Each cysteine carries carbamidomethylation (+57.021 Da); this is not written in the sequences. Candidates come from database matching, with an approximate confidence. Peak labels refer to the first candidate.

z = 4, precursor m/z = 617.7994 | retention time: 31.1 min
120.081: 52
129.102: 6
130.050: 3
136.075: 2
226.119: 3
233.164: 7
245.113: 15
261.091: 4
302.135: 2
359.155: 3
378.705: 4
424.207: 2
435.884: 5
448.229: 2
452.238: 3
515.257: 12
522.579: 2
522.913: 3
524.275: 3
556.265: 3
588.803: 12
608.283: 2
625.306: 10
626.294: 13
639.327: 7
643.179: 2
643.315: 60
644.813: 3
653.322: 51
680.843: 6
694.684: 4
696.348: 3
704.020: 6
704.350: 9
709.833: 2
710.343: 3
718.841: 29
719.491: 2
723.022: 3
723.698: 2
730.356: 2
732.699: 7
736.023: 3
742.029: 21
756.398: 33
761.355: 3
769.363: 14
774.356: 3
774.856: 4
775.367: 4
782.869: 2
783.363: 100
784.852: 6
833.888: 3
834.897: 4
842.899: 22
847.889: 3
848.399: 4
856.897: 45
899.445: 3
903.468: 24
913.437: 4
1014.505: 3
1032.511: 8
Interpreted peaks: [(120.08, "imm(F)"), (129.10, "y1-H2O"), (136.08, "imm(Y)"), (359.16, "y6-NH3++"), (378.71, "b7++"), (424.21, "y7++"), (452.24, "b8++"), (625.31, "b6-H2O"), (643.32, "b6"), (756.40, "b7"), (774.36, "y13-H2O++"), (774.86, "y13-NH3++"), (783.36, "y13++"), (847.89, "y14-H2O++"), (856.90, "y14++"), (903.47, "b8"), (913.44, "y15++")]
Assignment: SLAYAHIFSPNLCFIQDQESK
Confidence: 60%

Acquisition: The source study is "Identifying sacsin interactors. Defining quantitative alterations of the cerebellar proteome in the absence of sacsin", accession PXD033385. The study's record names Homo sapiens and Mus musculus. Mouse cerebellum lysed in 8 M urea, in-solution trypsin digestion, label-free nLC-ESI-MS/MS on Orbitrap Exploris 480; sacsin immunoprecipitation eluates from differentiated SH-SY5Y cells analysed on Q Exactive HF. Experimental condition: strain: C57BL/6; material: cerebellum; genotype: Sacs knockout; extract: whole tissue lysate (8 M urea); method: Orbitrap Exploris 480. Protein cleavage by trypsin. Fragmentation used: HCD.